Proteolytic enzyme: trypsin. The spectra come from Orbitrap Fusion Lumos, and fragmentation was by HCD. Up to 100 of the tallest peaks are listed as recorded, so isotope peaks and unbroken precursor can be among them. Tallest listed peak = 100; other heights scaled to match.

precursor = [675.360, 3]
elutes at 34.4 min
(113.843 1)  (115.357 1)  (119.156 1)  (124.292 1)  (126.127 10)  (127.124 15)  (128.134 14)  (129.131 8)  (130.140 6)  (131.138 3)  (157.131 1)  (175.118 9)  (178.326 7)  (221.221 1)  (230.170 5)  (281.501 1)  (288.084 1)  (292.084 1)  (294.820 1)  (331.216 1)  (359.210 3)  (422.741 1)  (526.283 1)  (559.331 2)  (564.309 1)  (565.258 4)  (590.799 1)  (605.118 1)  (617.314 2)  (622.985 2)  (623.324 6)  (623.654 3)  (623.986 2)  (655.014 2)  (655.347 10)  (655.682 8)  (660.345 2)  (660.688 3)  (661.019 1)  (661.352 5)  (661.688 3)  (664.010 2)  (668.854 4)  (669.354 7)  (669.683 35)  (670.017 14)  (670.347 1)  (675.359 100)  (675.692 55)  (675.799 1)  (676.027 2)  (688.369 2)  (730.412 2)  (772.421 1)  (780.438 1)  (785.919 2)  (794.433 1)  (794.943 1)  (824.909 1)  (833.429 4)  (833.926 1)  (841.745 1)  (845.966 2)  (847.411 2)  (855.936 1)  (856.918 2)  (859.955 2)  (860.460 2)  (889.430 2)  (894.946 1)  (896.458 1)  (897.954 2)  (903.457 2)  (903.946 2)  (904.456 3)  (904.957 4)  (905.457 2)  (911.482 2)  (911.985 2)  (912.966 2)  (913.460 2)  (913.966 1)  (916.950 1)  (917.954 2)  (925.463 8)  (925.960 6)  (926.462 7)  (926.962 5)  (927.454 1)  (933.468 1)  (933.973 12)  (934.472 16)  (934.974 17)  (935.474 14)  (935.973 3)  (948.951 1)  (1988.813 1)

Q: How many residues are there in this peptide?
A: The peptide has 12 residues.

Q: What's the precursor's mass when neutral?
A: A neutral mass of 2023.058 Da follows from (m/z − 1.00728) × 3.

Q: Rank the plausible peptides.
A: [TMT6plex]-ETVEREK[TMT6plex]EQMMR
Confidence: high, 99%

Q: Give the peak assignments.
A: [(126.127, "reporter"), (127.124, "reporter"), (128.134, "reporter"), (129.131, "reporter"), (130.140, "reporter"), (131.138, "reporter"), (175.118, "y1+"), (230.170, "tag ion"), (331.216, "a1+"), (359.210, "b1+"), (422.741, "b5++"), (526.283, "y6++"), (559.331, "b3+"), (565.258, "y4+"), (590.799, "y7++"), (660.345, "y8-NH3++"), (668.854, "y8++"), (669.354, "precursor-H2O+++"), (669.683, "precursor-NH3+++"), (670.017, "precursor-NH3+++ 13C"), (670.347, "precursor-NH3+++ 13C2"), (675.359, "precursor+++"), (675.692, "precursor+++ 13C"), (676.027, "precursor+++ 13C2"), (688.369, "b4+"), (730.412, "b8++"), (785.919, "b9-NH3++"), (794.433, "b9++"), (824.909, "y11-NH3++"), (833.429, "y11++"), (833.926, "y11++ 13C"), (859.955, "b10++"), (860.460, "b10++ 13C"), (916.950, "b11-NH3++"), (925.463, "b11++"), (925.960, "b11++ 13C"), (926.462, "b11++ 13C2"), (926.962, "b11++ 13C3")]

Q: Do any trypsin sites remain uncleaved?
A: Count: 2. Location: after R5 and K7.

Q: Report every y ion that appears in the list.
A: y1, y4, y6, y7, y8 and y11.

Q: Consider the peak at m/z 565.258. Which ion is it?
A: m/z 565.258 is identified as y4+, representing the last 4 residues (QMMR), charge 1+.

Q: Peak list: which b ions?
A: b1, b3, b4, b5, b8, b9, b10 and b11.